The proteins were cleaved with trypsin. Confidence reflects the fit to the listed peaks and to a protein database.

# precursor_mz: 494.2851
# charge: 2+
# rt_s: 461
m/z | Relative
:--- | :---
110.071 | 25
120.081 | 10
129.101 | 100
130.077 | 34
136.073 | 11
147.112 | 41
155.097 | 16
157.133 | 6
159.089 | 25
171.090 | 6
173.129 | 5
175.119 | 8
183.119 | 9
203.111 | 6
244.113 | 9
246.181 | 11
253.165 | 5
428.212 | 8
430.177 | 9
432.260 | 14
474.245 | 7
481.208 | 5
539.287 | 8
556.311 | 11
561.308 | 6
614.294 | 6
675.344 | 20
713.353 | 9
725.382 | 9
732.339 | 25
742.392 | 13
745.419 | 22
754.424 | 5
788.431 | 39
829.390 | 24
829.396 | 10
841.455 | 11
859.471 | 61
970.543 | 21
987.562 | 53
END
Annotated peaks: 147.112 [y1] | 246.181 [y2] | 432.260 [y3] | 561.308 [y4] | 675.344 [y5] | 788.431 [y6] | 859.471 [y7] | 556.311 [b5] | 742.392 [b6] | 841.455 [b7] | 129.101 [y1-H2O] | 539.287 [b5-NH3] | 987.562 [parent] | 428.212 [int(AINE)] | 159.089 [imm. W]
Candidate: KAINEWVK [99%]
Mods: none; Explained intensity: 58%; Backbone bonds with an ion: 7 of 7; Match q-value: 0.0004; Precursor neutral mass: 986.556 Da; Residues whose order the peaks leave open: none